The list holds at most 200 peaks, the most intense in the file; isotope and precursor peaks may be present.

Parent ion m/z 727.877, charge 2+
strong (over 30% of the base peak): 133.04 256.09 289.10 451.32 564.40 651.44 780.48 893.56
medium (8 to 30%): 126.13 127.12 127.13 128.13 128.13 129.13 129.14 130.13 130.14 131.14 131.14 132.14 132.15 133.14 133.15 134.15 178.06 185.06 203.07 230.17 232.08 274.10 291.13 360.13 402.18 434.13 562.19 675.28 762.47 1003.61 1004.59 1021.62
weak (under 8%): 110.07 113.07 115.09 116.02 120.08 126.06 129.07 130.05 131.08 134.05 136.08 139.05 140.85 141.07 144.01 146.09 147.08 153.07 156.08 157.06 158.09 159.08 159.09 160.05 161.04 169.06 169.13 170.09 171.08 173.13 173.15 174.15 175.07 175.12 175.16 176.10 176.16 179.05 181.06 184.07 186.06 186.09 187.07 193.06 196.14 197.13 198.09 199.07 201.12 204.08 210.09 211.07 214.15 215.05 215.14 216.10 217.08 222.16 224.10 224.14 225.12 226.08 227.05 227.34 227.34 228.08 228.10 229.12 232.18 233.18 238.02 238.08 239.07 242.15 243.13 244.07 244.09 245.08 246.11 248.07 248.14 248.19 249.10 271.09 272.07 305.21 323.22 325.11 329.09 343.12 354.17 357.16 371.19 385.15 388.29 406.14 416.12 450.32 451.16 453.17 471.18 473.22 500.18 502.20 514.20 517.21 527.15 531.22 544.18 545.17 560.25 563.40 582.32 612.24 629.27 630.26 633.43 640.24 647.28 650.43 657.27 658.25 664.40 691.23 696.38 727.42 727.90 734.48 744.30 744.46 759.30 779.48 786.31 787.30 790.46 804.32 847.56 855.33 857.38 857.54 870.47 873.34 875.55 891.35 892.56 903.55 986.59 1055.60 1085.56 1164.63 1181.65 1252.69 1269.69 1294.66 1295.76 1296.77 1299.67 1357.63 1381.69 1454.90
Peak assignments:
mz,ion
451.32,y1
564.40,y2
651.44,y3
780.48,y4
893.56,y5
1021.62,y6
1181.65,y7
1252.69,y8
203.07,b2
274.10,b3
434.13,b4
562.19,b5
675.28,b6
804.32,b7
891.35,b8
633.43,y3-H2O
762.47,y4-H2O
875.55,y5-H2O
1003.61,y6-H2O
1004.59,y6-NH3
1164.63,y7-NH3
582.32,y7-H2O²⁺
185.06,b2-H2O
256.09,b3-H2O
416.12,b4-H2O
544.18,b5-H2O
545.17,b5-NH3
657.27,b6-H2O
658.25,b6-NH3
786.31,b7-H2O
787.30,b7-NH3
873.34,b8-H2O
175.07,a2
246.11,a3
406.14,a4
647.28,a6
131.08,internal SA-CO
141.07,internal SA-H2O
159.08,internal SA
173.13,internal SL-CO
199.07,internal ES-H2O
201.12,internal SL
204.08,internal AC[Carbamidomethyl]-CO
214.15,internal QL-CO
215.14,internal LE-CO
217.08,internal ES
225.12,internal LE-H2O
232.08,internal AC[Carbamidomethyl]
242.15,internal QL
243.13,internal LE
289.10,internal C[Carbamidomethyl]Q
360.13,internal AC[Carbamidomethyl]Q
371.19,internal QLE
402.18,internal C[Carbamidomethyl]QL
473.22,internal AC[Carbamidomethyl]QL
531.22,internal C[Carbamidomethyl]QLE
133.04,Imm-C(cam)
305.21,cleaved tag
126.13,reporter
127.12,reporter
127.13,reporter
128.13,reporter
128.13,reporter
129.13,reporter
129.14,reporter
130.13,reporter
130.14,reporter
131.14,reporter
131.14,reporter
132.14,reporter
132.15,reporter
133.14,reporter
133.15,reporter
134.15,reporter
134.05,Imm-C(cam) 13C
186.06,b2-H2O 13C
Possible sequences:
1. DSAC[Carbamidomethyl]QLESLK[TMTpro] (prob. 0.99)
Molecular formula: C54[13C]7H104N14[15N]2O22S | Matched intensity: 85% | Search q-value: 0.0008 | Protein match: Ribonuclease inhibitor (Rnh1, P29315) | Position in protein: 191-200 | Observed mass: 1453.739 Da | Order not fixed by the main ion series: D1-S2

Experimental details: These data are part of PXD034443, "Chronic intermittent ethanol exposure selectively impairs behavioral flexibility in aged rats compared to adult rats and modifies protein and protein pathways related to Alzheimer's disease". Species sampled: Rattus norvegicus. Recorded for this sample: material: hippocampus; time: young adult (8 weeks old at start); tmt mix: ethanol gavage and water gavage rats; fraction: 11. Proteolytic enzyme: trypsin. Measured on Q Exactive HF.